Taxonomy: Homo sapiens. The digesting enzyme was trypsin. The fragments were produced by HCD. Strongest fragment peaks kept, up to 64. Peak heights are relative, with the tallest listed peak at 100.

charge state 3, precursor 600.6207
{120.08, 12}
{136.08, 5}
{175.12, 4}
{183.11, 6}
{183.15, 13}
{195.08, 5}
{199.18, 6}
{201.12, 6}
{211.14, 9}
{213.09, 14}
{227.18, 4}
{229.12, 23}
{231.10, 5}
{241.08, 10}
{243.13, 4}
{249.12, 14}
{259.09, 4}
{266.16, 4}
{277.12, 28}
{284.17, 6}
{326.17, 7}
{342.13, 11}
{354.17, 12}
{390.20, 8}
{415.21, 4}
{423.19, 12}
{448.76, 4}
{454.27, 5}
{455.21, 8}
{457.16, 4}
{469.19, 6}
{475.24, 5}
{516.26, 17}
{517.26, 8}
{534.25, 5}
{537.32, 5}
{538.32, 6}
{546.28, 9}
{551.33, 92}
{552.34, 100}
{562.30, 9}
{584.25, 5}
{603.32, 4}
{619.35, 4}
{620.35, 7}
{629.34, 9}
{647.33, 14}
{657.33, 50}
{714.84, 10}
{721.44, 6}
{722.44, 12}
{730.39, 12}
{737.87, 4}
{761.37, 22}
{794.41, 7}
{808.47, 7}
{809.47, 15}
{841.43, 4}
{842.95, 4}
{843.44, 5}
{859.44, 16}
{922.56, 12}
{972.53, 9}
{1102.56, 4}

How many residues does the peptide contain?
Its length is 15 residues.

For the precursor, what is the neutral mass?
Multiplying (m/z − 1.00728) by 3 gives a neutral mass of 1798.840 Da.

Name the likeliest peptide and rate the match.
{"EQ[Deamidated]LDPDELETITMHK": 0.99}

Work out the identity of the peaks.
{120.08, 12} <none>
{136.08, 5} <none>
{175.12, 4} <none>
{183.11, 6} <none>
{183.15, 13} <none>
{195.08, 5} <none>
{199.18, 6} <none>
{201.12, 6} <none>
{211.14, 9} <none>
{213.09, 14} <none>
{227.18, 4} <none>
{229.12, 23} <none>
{231.10, 5} <a(2)>
{241.08, 10} <b(2)-H2O>
{243.13, 4} <none>
{249.12, 14} <none>
{259.09, 4} <b(2)>
{266.16, 4} <y(2)-H2O>
{277.12, 28} <none>
{284.17, 6} <y(2)>
{326.17, 7} <internal LDP>
{342.13, 11} <internal PDE>
{354.17, 12} <b(3)-H2O>
{390.20, 8} <none>
{415.21, 4} <y(3)>
{423.19, 12} <none>
{448.76, 4} <none>
{454.27, 5} <none>
{455.21, 8} <internal Q[Deamidated]LDP>
{457.16, 4} <internal DPDE>
{469.19, 6} <b(4)-H2O>
{475.24, 5} <none>
{516.26, 17} <y(4)>
{517.26, 8} <none>
{534.25, 5} <none>
{537.32, 5} <none>
{538.32, 6} <none>
{546.28, 9} <none>
{551.33, 92} <none>
{552.34, 100} <none>
{562.30, 9} <none>
{584.25, 5} <b(5)>
{603.32, 4} <none>
{619.35, 4} <none>
{620.35, 7} <none>
{629.34, 9} <none>
{647.33, 14} <none>
{657.33, 50} <y(11) 2+>
{714.84, 10} <y(12) 2+>
{721.44, 6} <none>
{722.44, 12} <none>
{730.39, 12} <y(6)>
{737.87, 4} <none>
{761.37, 22} <none>
{794.41, 7} <none>
{808.47, 7} <none>
{809.47, 15} <none>
{841.43, 4} <y(7)-H2O>
{842.95, 4} <none>
{843.44, 5} <none>
{859.44, 16} <y(7)>
{922.56, 12} <none>
{972.53, 9} <y(8)>
{1102.56, 4} <none>

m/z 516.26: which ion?
Ion y(4) is the peak at m/z 516.26: the last 4 residues (TMHK), charge 1+.

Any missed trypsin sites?
No missed sites.

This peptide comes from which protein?
UDP-glucose:glycoprotein glucosyltransferase 1 (UGGT1, Q9NYU2), residues 644 to 658.

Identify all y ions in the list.
y2, y3, y4, y6, y7, y8, y11 and y12.